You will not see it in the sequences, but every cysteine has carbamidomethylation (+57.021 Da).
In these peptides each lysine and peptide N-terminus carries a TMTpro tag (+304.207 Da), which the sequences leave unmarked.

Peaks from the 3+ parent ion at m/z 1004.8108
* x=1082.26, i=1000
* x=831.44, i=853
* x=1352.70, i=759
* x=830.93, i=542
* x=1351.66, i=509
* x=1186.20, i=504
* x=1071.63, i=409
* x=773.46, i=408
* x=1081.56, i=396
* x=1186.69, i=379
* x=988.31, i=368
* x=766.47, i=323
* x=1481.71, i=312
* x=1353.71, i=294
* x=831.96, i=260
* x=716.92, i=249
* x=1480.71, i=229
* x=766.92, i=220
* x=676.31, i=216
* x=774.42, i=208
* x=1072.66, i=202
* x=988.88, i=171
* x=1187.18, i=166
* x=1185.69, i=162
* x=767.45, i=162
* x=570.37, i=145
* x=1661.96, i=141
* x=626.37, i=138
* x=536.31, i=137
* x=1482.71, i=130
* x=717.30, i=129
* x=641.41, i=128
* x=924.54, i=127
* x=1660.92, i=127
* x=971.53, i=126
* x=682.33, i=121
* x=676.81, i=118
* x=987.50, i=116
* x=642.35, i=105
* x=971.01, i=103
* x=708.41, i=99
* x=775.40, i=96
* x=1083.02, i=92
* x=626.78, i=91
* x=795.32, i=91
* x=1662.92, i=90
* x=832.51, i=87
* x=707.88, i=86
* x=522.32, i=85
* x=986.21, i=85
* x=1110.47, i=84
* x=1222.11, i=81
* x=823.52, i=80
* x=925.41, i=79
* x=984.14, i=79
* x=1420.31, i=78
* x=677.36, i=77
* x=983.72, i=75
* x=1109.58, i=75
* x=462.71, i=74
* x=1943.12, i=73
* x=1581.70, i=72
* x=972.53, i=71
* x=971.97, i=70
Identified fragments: 522.32: y4; 682.33: y5 +C; 1351.66: y11; 676.31: y11^2; 1480.71: y12 +E; 971.01: y16^2; 570.37: b2 +HQ; 1071.63: b6; 536.31: b6^2; 716.92: b9^2 +PTY; 766.47: b10^2 +V; 1660.92: b11 +E; 830.93: b11^2; 795.32: y6 or b4; 924.54: y7 or b5; 1072.66: b6 isotope; 1661.96: b11 isotope
Best hit: HQPQEFPTYVEPTNDEICEAFR with an M+1 precursor (0.65); or HQPQ(+0.98)EFPTYVEPTNDEICEAFR (0.15); or HQPQEFPTYVEPTN(+0.98)DEICEAFR (0.05)
Precursor neutral mass: 3011.411 Da (M+1 peak)

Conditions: The sample material stems from Macaca mulatta. Conditions of this sample: run type: fraction series; material: seminal fluid; mixed conditions: pre-THC, moderate THC, heavy THC and post-discontinuation samples plus pooled reference. For digestion, trypsin was used. The experiment used Orbitrap Fusion as its mass spectrometer. The fragment scans are low resolution (about ±0.5 m/z).